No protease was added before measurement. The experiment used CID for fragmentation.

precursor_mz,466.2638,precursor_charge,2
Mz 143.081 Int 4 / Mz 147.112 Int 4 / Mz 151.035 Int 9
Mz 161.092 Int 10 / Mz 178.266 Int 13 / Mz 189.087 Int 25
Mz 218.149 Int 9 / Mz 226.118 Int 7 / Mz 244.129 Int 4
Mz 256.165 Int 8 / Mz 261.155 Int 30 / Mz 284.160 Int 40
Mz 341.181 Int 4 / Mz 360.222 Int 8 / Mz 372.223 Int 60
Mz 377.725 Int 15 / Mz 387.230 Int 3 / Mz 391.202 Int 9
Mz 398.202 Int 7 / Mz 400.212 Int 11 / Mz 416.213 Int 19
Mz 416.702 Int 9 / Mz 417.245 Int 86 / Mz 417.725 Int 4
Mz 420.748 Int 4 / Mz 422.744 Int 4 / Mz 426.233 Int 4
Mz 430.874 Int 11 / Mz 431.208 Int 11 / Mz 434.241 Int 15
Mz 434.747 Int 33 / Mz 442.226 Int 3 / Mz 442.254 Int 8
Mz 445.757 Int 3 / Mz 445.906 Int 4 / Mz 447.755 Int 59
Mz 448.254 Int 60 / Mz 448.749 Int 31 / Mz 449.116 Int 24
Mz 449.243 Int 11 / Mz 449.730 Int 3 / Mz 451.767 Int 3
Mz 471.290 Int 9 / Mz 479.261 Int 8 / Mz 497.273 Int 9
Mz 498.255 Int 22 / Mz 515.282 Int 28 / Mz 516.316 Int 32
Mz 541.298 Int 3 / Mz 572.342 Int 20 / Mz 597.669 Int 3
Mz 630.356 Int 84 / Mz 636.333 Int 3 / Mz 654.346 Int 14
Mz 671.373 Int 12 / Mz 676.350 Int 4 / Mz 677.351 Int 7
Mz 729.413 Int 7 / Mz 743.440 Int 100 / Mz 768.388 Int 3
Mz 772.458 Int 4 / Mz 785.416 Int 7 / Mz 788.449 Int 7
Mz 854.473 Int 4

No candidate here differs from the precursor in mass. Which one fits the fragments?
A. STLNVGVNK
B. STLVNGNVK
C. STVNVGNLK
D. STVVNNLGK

STLNVGVNK, listed as A.

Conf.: 99%
Peak labels: 743.440 -> y7; 417.245 -> y4; 630.356 -> y6; 372.223 -> y7^2; 284.160 -> b3-18; 516.316 -> y5; 261.155 -> y2; 515.282 -> b5; 189.087 -> b2; 498.255 -> b5-17; 416.213 -> b4; 654.346 -> b7-17; 671.373 -> b7; 161.092 -> a2; 497.273 -> b5-18; 360.222 -> y3; 256.165 -> internal-VGV; 785.416 -> b8; 398.202 -> b4-18; 244.129 -> y2-17; 422.744 -> y8^2; 147.112 -> y1; 768.388 -> b8-17